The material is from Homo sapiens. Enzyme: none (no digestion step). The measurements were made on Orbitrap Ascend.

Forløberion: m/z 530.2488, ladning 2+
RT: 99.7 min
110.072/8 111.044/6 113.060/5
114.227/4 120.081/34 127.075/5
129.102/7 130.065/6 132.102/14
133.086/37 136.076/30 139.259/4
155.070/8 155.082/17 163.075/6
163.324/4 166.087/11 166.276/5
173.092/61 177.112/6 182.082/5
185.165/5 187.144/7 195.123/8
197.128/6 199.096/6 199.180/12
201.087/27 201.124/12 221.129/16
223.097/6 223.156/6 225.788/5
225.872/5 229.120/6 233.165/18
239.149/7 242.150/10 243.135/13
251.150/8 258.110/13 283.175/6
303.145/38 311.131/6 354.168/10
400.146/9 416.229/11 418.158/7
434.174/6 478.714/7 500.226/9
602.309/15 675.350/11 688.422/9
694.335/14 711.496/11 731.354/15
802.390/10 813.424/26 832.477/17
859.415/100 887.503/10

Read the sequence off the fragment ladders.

The neutral mass of the precursor (m/z 530.2488, 2+) is 1058.483 Da.

y series, reading in from the C-terminus, initial value water plus a proton (19.018):
y1 166.087: +147.069 = F
y2 303.145: +137.058 = H
y3 416.229: +113.084 = L/I
y4 602.309: +186.080 = W
y5 731.354: +129.045 = E
y6 802.390: +71.036 = A
y7 859.415: +57.025 = G
Last y ion to MH+: 200.08 = a gap that fits A + E, or C + P (order open)

With a proton (1.007) as the starting point, the b ladder from the N-terminus reads:
b2 201.087: +200.080 = a gap that fits A + E, or C + P (order open)
b3 258.110: +57.023 = G

Reading, N- to C-terminus: <gap 200.080>GAEWLHF (unresolved stretches are given as masses). I and L are not distinguished.

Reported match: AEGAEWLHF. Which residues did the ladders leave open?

AE weighs 200.080, for the gap of 200.080.
The whole peptide comes to 1058.482 Da, against 1058.483 measured.

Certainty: very high, 99%
Annotation:
166.09  y1
303.15  y2
416.23  y3
602.31  y4
731.35  y5
802.39  y6
859.42  y7
201.09  b2
258.11  b3
311.13  b4-H2O
173.09  a2
223.16  int LH-CO
251.15  int LH
110.07  imm. H
120.08  imm. F